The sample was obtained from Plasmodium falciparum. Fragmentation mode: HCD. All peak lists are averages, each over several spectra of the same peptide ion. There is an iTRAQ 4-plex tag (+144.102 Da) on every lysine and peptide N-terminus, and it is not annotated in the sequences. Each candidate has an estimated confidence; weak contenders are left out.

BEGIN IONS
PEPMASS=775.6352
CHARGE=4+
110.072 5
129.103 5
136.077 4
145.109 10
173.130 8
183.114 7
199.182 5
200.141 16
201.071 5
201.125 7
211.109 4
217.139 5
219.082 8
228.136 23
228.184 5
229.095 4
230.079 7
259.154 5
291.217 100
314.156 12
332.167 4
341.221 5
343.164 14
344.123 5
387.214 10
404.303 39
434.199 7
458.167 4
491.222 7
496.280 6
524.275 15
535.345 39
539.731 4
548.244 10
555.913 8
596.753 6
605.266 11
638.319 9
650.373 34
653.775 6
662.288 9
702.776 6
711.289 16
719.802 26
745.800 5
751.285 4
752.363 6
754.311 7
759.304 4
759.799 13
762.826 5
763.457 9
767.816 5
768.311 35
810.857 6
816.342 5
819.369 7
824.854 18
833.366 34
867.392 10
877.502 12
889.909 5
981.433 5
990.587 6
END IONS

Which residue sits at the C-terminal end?
Lysine (K)

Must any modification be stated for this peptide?
Negative.

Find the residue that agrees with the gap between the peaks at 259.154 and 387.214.
The interval measures 128.060 and matches glutamine (Q), residue mass 128.059.

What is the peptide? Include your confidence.
NQHNNDNNNNDNLIMSILNIDMIK
Conf.: confident
Other contenders: none

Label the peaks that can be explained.
| m/z | ion |
|---|---|
| 110.072 | imm H |
| 145.109 | cleaved tag |
| 173.130 | internal-SI-CO |
| 183.114 | internal-SI-H2O |
| 200.141 | internal-NL-CO |
| 201.071 | internal-MS-H2O |
| 201.125 | internal-SI |
| 219.082 | internal-MS |
| 228.136 | internal-NL |
| 229.095 | internal-NN |
| 230.079 | internal-ND |
| 259.154 | b1 |
| 291.217 | y1 |
| 314.156 | internal-IMS-H2O |
| 332.167 | internal-IMS |
| 341.221 | internal-NLI |
| 343.164 | internal-DNL |
| 344.123 | internal-NND |
| 387.214 | b2 |
| 404.303 | y2 |
| 434.199 | b6^2+ |
| 458.167 | internal-NNDN |
| 491.222 | b7^2+ |
| 496.280 | a3 |
| 524.275 | b3 |
| 535.345 | y3 |
| 539.731 | b8-NH3^2+ |
| 548.244 | b8^2+ |
| 596.753 | b9-NH3^2+ |
| 605.266 | b9^2+ |
| 638.319 | b4 |
| 650.373 | y4 |
| 653.775 | b10-NH3^2+ |
| 662.288 | b10^2+ |
| 711.289 | b11-NH3^2+ |
| 719.802 | b11^2+ |
| 752.363 | b5 |
| 763.457 | y5 |
| 767.816 | b12-H2O^2+ |
| 768.311 | b12-NH3^2+ |
| 824.854 | b13-NH3^2+ |
| 833.366 | b13^2+ |
| 867.392 | b6 |
| 877.502 | y6 |
| 889.909 | b14^2+ |
| 981.433 | b7 |
| 990.587 | y7 |